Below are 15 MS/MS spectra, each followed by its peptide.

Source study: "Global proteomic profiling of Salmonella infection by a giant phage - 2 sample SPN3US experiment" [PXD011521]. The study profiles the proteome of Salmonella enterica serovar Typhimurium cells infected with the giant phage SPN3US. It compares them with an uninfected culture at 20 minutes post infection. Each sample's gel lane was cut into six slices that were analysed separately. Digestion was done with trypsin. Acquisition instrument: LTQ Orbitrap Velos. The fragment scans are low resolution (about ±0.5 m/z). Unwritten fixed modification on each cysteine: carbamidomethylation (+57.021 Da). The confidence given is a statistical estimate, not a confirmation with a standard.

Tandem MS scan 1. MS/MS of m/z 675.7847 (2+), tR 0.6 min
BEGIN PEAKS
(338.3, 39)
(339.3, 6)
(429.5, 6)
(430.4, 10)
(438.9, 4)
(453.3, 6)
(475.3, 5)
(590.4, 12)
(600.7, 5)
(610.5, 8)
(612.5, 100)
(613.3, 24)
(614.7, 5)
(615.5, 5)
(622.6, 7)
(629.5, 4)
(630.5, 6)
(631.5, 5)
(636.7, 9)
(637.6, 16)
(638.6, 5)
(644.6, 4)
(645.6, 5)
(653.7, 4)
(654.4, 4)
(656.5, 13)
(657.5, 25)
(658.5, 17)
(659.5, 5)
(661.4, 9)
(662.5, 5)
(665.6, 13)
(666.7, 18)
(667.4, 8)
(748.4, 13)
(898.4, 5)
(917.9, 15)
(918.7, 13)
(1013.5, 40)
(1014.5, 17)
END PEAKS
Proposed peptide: (pyro)-QTFDQSAHDYR (0.99)
Modifications: cyclisation to pyroglutamate on the N-terminus | Share of listed intensity explained: 32%
Fragment ions: 338.3 y2 | 438.9 y7++ | 453.3 y3 | 475.3 b4 | 590.4 y4 | 661.4 y5 | 666.7 prec-H2O++ | 748.4 y6 | 898.4 b8 | 1013.5 b9 | 1014.5 b9 iso1

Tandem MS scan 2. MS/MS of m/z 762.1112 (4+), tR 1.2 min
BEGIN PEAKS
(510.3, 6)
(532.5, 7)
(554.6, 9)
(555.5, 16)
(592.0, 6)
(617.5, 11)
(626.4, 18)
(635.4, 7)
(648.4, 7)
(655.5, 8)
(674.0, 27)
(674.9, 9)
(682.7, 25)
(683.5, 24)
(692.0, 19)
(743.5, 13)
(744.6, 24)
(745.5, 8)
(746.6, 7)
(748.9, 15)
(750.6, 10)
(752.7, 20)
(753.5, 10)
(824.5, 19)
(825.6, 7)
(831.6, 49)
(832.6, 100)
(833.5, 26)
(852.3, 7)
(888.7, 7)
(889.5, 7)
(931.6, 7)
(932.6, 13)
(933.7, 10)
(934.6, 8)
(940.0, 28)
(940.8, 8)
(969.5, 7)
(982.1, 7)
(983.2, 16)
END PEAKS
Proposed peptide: VQSGTHGNATQTSIPGVFAAGDVM(ox)DHIYR (0.90)
Modifications: oxidation on M24 | Share of listed intensity explained: 27%
Fragment ions: 555.5 y15+++ | 592.0 b12++ | 635.4 b13++ | 692.0 b14++ | 832.6 y15++ | 852.3 b9 | 932.6 y17++

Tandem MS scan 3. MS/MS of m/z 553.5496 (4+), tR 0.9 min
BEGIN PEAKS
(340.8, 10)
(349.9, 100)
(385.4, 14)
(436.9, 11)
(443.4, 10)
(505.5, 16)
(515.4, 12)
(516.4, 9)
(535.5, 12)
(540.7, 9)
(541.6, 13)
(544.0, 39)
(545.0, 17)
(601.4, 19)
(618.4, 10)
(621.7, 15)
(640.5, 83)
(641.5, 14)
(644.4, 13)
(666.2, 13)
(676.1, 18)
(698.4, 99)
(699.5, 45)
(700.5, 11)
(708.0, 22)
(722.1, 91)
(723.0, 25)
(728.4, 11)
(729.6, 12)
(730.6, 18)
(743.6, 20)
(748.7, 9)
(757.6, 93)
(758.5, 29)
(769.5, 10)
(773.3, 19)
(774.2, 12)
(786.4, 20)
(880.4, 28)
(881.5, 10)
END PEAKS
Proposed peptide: VLRDDENKPLVYAPGLHFK (0.90)
Modifications: none | Share of listed intensity explained: 61%
Fragment ions: 349.9 y6++ | 385.4 y7++ | 544.0 y4 | 545.0 y4 iso1 | 601.4 y5 | 621.7 y11++ | 640.5 b11++ | 698.4 y6 | 699.5 y6 iso1 | 722.1 b12++ | 728.4 b6 | 757.6 b13++ | 769.5 y7

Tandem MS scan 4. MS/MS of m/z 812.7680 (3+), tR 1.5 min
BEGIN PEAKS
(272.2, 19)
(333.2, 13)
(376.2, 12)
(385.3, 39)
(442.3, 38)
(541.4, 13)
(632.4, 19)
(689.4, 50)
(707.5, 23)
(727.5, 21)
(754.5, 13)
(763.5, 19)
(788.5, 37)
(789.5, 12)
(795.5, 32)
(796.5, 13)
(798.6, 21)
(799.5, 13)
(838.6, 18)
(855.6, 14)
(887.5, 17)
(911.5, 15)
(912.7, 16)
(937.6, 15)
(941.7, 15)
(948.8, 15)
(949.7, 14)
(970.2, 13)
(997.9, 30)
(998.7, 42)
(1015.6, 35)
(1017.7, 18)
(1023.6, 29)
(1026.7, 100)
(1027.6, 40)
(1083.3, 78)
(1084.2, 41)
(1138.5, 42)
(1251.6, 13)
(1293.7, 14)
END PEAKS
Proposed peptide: LSGQHNYTNALAALALADAVGLPR (0.90)
Modifications: none | Share of listed intensity explained: 46%
Fragment ions: 272.2 y2 | 385.3 y3 | 442.3 y4 | 541.4 y5 | 727.5 y7 | 754.5 b15-H2O++ | 763.5 b15++ | 798.6 y8 | 799.5 y8 iso1 | 855.6 b17++ | 911.5 y9 | 948.8 b19++ or y19-H2O++ | 997.9 b20++ | 1015.6 b9 | 1026.7 b21++ | 1083.3 b22++

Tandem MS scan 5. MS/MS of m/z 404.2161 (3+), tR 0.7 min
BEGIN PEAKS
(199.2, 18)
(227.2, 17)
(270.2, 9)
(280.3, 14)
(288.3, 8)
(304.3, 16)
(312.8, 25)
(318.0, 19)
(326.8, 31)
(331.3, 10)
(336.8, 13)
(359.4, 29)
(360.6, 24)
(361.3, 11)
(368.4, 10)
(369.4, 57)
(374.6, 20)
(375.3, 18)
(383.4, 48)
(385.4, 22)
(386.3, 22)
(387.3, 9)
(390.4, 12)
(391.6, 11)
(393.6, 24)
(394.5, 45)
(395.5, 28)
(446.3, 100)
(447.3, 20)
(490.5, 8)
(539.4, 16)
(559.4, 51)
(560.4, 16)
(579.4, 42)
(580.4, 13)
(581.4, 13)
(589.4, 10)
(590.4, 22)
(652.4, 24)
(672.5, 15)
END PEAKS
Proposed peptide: GDHTQLIDAIK (0.90)
Modifications: none | Share of listed intensity explained: 40%
Fragment ions: 270.2 b5++ | 280.3 y5++ | 326.8 b6++ | 331.3 y3 | 336.8 y6++ | 383.4 b7++ | 446.3 y4 | 447.3 y4 iso1 | 539.4 b5 | 559.4 y5 | 560.4 y5 iso1 | 652.4 b6 | 672.5 y6

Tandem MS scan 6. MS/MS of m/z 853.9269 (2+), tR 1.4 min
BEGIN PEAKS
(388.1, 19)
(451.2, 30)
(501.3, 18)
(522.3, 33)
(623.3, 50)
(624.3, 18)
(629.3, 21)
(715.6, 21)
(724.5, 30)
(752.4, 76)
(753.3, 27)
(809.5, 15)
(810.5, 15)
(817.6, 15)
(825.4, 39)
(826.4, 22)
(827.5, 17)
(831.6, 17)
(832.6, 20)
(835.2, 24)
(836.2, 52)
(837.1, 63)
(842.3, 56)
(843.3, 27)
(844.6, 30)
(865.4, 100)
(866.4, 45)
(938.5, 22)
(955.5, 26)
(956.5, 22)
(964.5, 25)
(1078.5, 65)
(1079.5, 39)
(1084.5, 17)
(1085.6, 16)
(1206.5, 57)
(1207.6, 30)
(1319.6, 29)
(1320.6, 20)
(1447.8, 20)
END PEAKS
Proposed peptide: MQQLQNVIETAFER (0.99)
Modifications: none | Share of listed intensity explained: 75%
Fragment ions: 388.1 b3 | 451.2 y3 | 501.3 b4 | 522.3 y4 | 623.3 y5 | 624.3 y5 iso1 | 629.3 b5 | 724.5 y12++ | 752.4 y6 | 753.3 y6 iso1 | 825.4 b7-NH3 | 826.4 b7-NH3 iso1 | 842.3 b7 | 843.3 b7 iso1 | 865.4 y7 | 866.4 y7 iso1 | 938.5 b8-NH3 | 955.5 b8 | 964.5 y8 | 1078.5 y9 | 1079.5 y9 iso1 | 1084.5 b9 | 1206.5 y10 | 1207.6 y10 iso1 | 1319.6 y11 | 1320.6 y11 iso1 | 1447.8 y12

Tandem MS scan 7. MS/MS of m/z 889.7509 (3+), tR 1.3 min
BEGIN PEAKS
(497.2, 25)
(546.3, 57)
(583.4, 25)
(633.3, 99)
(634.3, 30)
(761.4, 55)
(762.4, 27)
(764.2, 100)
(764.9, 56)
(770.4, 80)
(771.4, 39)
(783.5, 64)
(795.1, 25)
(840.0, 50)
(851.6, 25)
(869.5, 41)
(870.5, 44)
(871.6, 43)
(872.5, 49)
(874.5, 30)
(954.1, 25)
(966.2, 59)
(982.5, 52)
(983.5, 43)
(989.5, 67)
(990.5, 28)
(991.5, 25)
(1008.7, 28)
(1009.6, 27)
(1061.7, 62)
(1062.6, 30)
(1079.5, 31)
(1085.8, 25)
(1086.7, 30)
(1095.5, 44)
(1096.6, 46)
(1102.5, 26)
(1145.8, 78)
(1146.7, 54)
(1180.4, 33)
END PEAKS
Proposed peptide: AFYDPENELTGSQLIDLQSGNEAR (0.90)
Modifications: none | Share of listed intensity explained: 47%
Fragment ions: 497.2 b4 | 546.3 y5 | 633.3 y6 | 634.3 y6 iso1 | 761.4 y7 | 762.4 y7 iso1 | 783.5 b14++ | 795.1 y15++ | 840.0 b15++ | 851.6 y16++ | 874.5 y8 | 954.1 b17++ | 966.2 b8 | 989.5 y9 | 990.5 y9 iso1 | 1061.7 b19++ | 1079.5 b9 | 1085.8 y20++ | 1102.5 y10 | 1180.4 b10

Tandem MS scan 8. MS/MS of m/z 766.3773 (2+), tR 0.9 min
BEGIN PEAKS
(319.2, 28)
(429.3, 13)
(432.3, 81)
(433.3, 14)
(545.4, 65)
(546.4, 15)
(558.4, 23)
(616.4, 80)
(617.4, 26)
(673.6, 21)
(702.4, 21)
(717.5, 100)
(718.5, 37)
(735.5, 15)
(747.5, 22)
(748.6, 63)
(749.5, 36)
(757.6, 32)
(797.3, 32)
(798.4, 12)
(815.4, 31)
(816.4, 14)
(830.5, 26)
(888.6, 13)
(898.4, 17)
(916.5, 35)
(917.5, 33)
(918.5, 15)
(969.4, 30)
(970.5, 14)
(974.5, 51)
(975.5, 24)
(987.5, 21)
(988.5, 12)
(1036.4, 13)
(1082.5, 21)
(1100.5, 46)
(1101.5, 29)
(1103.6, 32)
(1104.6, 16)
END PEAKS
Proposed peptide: DALEEGSLTAIQER (0.99)
Modifications: none | Share of listed intensity explained: 77%
Fragment ions: 429.3 b4 | 432.3 y3 | 433.3 y3 iso1 | 545.4 y4 | 546.4 y4 iso1 | 558.4 b5 | 616.4 y5 | 617.4 y5 iso1 | 673.6 y12++ | 702.4 b7 | 717.5 y6 | 718.5 y6 iso1 | 757.6 prec-H2O++ | 815.4 b8 | 816.4 b8 iso1 | 830.5 y7 | 898.4 b9-H2O | 916.5 b9 | 917.5 y8 | 918.5 y8 iso1 | 974.5 y9 | 975.5 y9 iso1 | 987.5 b10 | 988.5 b10 iso1 | 1082.5 b11-H2O | 1100.5 b11 | 1101.5 b11 iso1 | 1103.6 y10 | 1104.6 y10 iso1

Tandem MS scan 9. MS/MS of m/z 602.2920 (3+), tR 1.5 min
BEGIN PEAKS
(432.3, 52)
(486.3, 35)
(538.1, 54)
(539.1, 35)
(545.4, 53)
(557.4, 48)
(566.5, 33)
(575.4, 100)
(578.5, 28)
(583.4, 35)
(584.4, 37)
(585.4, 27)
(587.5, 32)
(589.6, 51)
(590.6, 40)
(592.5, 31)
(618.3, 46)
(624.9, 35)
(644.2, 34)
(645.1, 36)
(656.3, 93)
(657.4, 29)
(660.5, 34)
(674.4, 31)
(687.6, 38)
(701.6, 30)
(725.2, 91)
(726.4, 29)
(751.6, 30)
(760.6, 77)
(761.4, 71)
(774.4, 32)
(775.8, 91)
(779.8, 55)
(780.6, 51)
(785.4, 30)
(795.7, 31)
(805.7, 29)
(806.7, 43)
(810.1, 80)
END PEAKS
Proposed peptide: GEVAEAVSGMLSELQER (0.98)
Modifications: none | Share of listed intensity explained: 49%
Fragment ions: 432.3 y3 | 486.3 b5 | 545.4 y4 | 557.4 b6 or b12-H2O++ | 566.5 b12++ | 575.4 y10++ | 624.9 y11++ | 656.3 b7 | 660.5 y12++ | 674.4 y5 | 687.6 b14++ | 725.2 y13++ | 751.6 b15++ or y14-H2O++ | 760.6 y14++ | 761.4 y6 | 810.1 y15++

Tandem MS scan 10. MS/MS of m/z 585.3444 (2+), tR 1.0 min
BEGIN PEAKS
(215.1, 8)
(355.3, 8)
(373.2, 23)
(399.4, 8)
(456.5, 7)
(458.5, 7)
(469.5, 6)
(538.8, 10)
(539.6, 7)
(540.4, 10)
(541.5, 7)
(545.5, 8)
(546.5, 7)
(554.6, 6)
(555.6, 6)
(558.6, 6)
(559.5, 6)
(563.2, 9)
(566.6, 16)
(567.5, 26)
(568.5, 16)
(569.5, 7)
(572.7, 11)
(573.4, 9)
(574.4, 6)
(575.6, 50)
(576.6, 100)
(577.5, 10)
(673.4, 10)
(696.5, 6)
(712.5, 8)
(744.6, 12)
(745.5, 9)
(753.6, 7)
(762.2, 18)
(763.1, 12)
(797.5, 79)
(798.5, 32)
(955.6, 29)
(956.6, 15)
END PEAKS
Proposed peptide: ITGTPLEALVR (0.90)
Modifications: none | Share of listed intensity explained: 50%
Fragment ions: 215.1 b2 | 355.3 b4-H2O | 373.2 b4 | 399.4 y7++ | 458.5 y4 | 469.5 y9-H2O++ | 576.6 prec-H2O++ | 712.5 b7 | 797.5 y7 | 798.5 y7 iso1 | 955.6 y9 | 956.6 y9 iso1

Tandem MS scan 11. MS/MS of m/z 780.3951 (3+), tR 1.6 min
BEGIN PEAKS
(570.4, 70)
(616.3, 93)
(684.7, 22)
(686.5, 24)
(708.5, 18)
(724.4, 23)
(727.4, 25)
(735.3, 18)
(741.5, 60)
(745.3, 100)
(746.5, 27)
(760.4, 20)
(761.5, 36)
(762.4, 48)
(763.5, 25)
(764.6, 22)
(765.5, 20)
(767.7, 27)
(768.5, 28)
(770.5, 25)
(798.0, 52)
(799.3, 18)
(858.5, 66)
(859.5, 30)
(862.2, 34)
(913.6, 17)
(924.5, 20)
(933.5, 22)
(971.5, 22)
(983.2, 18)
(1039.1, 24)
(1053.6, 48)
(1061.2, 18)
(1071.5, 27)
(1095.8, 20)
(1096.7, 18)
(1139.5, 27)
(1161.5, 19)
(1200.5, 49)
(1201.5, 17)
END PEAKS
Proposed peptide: EAVFNYSLFEPALLEPEGVSK (0.90)
Modifications: none | Share of listed intensity explained: 62%
Fragment ions: 570.4 y11++ | 616.3 y6 | 684.7 b12++ | 708.5 y13++ | 724.4 b6 | 741.5 b13++ | 745.3 y7 | 746.5 y7 iso1 | 798.0 b14++ | 858.5 y8 | 859.5 y8 iso1 | 862.2 b15++ | 924.5 b8 | 971.5 y9 | 1053.6 b19++ | 1071.5 b9 | 1139.5 y11 | 1200.5 b10 | 1201.5 b10 iso1

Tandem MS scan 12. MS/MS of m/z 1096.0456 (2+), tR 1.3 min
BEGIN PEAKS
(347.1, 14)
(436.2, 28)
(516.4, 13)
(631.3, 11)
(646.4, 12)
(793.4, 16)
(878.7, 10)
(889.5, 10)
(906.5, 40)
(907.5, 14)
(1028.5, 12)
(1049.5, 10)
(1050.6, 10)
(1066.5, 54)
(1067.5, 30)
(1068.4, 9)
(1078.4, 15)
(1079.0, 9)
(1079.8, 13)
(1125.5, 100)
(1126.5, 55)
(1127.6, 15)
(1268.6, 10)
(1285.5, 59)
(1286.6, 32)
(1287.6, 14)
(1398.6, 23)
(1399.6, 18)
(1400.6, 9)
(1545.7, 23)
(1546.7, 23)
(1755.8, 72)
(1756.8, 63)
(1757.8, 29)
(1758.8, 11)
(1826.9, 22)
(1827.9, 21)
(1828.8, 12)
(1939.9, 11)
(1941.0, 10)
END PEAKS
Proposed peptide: HNIAPIFICPPNADDDLLR (0.99)
Modifications: only the fixed ones | Share of listed intensity explained: 85%
Fragment ions: 347.1 b3-H2O | 436.2 b4 | 516.4 y4 | 631.3 y5 | 646.4 b6 | 793.4 b7 | 878.7 y15++ | 889.5 b8-NH3 | 906.5 b8 | 907.5 b8 iso1 | 1028.5 y9 | 1049.5 b9-NH3 | 1066.5 b9 | 1067.5 b9 iso1 | 1125.5 y10 | 1126.5 y10 iso1 | 1268.6 y11-NH3 | 1285.5 y11 | 1286.6 y11 iso1 | 1398.6 y12 | 1399.6 y12 iso1 | 1545.7 y13 | 1546.7 y13 iso1 | 1755.8 y15 | 1756.8 y15 iso1 | 1826.9 y16 | 1827.9 y16 iso1 | 1939.9 y17 | 1941.0 y17 iso1

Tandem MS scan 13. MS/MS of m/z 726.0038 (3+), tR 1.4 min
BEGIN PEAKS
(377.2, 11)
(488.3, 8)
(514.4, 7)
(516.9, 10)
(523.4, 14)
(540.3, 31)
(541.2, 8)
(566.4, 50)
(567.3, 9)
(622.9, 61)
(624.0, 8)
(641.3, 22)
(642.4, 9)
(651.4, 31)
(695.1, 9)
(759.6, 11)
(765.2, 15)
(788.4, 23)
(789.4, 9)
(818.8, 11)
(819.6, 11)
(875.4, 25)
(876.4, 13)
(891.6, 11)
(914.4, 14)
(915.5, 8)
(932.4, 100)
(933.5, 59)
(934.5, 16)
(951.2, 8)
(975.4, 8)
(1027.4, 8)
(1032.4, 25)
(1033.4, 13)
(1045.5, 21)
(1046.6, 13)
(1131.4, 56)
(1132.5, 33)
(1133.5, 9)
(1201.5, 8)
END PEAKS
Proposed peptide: YEQDDNPLGVIGSFTYTEK (0.99)
Modifications: none | Share of listed intensity explained: 92%
Fragment ions: 377.2 y3 | 488.3 b8++ | 514.4 y9-H2O++ | 516.9 b9++ | 523.4 y9++ | 540.3 y4 | 541.2 y4 iso1 | 566.4 b10++ | 622.9 b11++ | 641.3 y5 | 642.4 y5 iso1 | 651.4 b12++ | 695.1 b13++ | 759.6 b14-H2O++ | 765.2 b6 | 788.4 y6 | 789.4 y6 iso1 | 818.8 b15++ | 875.4 y7 | 876.4 y7 iso1 | 891.6 b16-H2O++ | 914.4 y8-H2O | 932.4 y8 | 933.5 y8 iso1 | 951.2 b17++ | 975.4 b8 | 1027.4 y9-H2O | 1032.4 b9 | 1033.4 b9 iso1 | 1045.5 y9 | 1046.6 y9 iso1 | 1131.4 b10 | 1132.5 b10 iso1 | 1201.5 y11

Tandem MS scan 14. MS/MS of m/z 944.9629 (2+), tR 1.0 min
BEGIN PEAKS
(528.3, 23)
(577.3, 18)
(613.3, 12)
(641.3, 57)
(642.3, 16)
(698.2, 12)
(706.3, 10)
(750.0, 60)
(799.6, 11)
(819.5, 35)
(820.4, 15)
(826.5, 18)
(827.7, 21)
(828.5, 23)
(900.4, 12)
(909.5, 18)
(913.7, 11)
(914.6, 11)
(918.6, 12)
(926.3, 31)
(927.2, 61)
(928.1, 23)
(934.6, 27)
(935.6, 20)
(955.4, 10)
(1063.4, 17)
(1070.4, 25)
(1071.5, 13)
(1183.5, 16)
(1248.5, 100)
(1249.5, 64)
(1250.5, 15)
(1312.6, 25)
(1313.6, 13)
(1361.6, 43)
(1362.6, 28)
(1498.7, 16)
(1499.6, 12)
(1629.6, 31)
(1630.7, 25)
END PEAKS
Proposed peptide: AYGVHLGQEDLETTDLK (0.99)
Modifications: none | Share of listed intensity explained: 79%
Fragment ions: 528.3 b5 | 577.3 y5 | 613.3 a6 | 641.3 b6 | 642.3 b6 iso1 | 698.2 b7 | 706.3 y6 | 750.0 y13++ | 799.6 y14++ | 819.5 y7 | 820.4 y7 iso1 | 826.5 b8 | 900.4 y16-H2O++ | 909.5 y16++ | 934.6 y8 | 935.6 y8 iso1 | 955.4 b9 | 1063.4 y9 | 1070.4 b10 | 1071.5 b10 iso1 | 1183.5 b11 | 1248.5 y11 | 1249.5 y11 iso1 | 1312.6 b12 | 1313.6 b12 iso1 | 1361.6 y12 | 1362.6 y12 iso1 | 1498.7 y13 | 1499.6 y13 iso1 | 1629.6 b15 | 1630.7 b15 iso1

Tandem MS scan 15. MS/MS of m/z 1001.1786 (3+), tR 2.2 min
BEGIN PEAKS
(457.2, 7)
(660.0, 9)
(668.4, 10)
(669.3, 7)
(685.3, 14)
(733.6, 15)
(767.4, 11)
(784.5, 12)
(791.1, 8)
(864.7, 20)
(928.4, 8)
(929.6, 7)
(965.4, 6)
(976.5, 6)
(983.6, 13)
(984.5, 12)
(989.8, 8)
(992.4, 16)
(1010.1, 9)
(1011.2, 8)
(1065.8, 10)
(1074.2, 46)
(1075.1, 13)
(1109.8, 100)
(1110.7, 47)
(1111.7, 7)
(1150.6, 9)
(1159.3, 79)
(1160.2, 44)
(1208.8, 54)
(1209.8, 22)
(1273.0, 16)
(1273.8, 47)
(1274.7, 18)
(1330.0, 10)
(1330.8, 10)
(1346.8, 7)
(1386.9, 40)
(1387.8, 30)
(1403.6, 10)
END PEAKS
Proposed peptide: TQNLEVVAQYQFDFGLRPAISYVQSK (0.99)
Modifications: none | Share of listed intensity explained: 61%
Fragment ions: 457.2 b4 | 660.0 y12++ | 668.4 b6-NH3 | 685.3 b6 | 733.6 y13++ | 767.4 b7-NH3 or y20-H2O+++ | 784.5 b7 | 791.1 y14++ | 864.7 y15++ | 928.4 y16++ | 965.4 b9-H2O | 983.6 b9 | 992.4 y9 | 1010.1 y17++ | 1074.2 y18++ | 1109.8 y19++ | 1159.3 y20++ | 1208.8 y21++ | 1273.0 y22++ | 1330.0 y23++ | 1386.9 y24++